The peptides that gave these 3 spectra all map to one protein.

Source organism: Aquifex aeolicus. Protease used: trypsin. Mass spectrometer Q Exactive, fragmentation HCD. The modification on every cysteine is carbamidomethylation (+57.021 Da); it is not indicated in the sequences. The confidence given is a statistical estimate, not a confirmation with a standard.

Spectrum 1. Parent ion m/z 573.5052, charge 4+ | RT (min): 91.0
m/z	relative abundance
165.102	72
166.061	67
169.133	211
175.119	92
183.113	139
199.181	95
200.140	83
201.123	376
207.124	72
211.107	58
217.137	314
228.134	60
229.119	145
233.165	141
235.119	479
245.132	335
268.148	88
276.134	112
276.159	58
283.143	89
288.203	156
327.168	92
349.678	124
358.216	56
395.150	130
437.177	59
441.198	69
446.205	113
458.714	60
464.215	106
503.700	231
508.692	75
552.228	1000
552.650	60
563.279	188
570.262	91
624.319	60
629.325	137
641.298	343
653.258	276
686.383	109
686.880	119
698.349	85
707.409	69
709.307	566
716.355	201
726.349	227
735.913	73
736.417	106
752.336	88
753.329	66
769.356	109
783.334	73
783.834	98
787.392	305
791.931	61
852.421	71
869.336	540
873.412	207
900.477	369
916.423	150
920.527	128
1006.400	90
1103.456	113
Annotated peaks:
  175.12 y1 +R
  709.31 y5
  869.34 y6 +C
  1006.40 y7 +H
  503.70 y7++
  1103.46 y8 +P
  552.23 y8++
  653.26 y10++ +SD
  783.33 y12++ +FI
  464.22 b4
  563.28 b5 +V
  726.35 b6 +Y
  873.41 b7 +F
  283.14 b3-H2O
  446.21 b4-H2O
  698.35 a6
  395.15 internal PHC
  437.18 internal SDPH
  783.83 y12++ iso1
Peptide candidates:
1. GDKYVYFISDPHCPYCNR 0.99
Apparently also in the isolation window: EVFQAFM[+15.9949]EK/2 at m/z 572.77, with b2 229.12, y4 570.26, y5 641.30, y6 769.36, y7 916.42

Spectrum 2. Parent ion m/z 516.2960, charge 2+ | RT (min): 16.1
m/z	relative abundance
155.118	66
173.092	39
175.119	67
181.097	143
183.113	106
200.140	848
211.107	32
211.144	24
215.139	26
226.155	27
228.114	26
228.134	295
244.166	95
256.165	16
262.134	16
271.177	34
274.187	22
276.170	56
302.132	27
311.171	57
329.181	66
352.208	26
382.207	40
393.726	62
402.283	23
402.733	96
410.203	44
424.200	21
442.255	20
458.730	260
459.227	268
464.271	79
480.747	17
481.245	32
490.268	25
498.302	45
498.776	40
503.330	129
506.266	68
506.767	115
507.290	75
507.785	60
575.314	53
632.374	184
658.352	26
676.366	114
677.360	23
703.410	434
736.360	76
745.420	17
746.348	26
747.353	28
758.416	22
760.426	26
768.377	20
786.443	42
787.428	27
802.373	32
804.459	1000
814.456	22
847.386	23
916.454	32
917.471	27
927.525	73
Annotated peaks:
  402.28 y3 +VRK
  503.33 y4 +T
  632.37 y5 +E
  703.41 y6 +A
  352.21 y6++
  804.46 y7 +T
  402.73 y7++
  228.13 b2 +NL
  329.18 b3 +T
  786.44 y7-H2O
  787.43 y7-NH3
  393.73 y7-H2O++
  211.11 b2-NH3
  311.17 b3-H2O
  382.21 b4-H2O
  200.14 a2
  507.29 parent-H2O++
  507.79 parent-NH3++
  173.09 internal TA
  215.14 internal LT
  302.13 internal TAE
Peptide candidates:
1. NLTAETVRK 0.99

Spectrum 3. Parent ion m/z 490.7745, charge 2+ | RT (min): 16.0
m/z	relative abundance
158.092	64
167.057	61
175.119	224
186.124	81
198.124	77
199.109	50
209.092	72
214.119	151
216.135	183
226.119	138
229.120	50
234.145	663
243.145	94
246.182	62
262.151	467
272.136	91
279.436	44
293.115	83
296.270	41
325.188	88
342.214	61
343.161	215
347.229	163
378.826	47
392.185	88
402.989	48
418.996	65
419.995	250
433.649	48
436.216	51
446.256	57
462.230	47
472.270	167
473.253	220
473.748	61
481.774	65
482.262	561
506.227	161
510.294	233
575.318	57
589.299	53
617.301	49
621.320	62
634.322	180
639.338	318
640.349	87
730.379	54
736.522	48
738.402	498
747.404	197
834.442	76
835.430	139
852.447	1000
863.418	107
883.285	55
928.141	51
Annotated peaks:
  234.15 y2 +SK
  347.23 y3 +L
  510.29 y4 +Y
  639.34 y5 +E
  738.40 y6 +V
  852.45 y7 +N
  243.15 b2 +KN
  342.21 b3 +V
  634.32 b5 +EY
  747.40 b6 +L
  834.44 b7 +S
  216.14 y2-H2O
  621.32 y5-H2O
  835.43 y7-NH3
  226.12 b2-NH3
  325.19 b3-NH3
  617.30 b5-NH3
  730.38 b6-NH3
  481.77 parent-H2O++
  482.26 parent-NH3++
  186.12 internal NV-CO
  214.12 internal NV
  229.12 internal VE
  293.12 internal EY
  343.16 internal NVE
  392.19 internal VEY
  506.23 internal NVEY
Peptide candidates:
1. KNVEYLSK 0.99

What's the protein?
Thiol:disulfide interchange protein (dsbC, O67863).

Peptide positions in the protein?
NLTAETVRK (85-93), GDKYVYFISDPHCPYCNR (116-133), KNVEYLSK (199-206).

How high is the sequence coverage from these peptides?
They cover 15% of the protein, 35 of its 238 residues.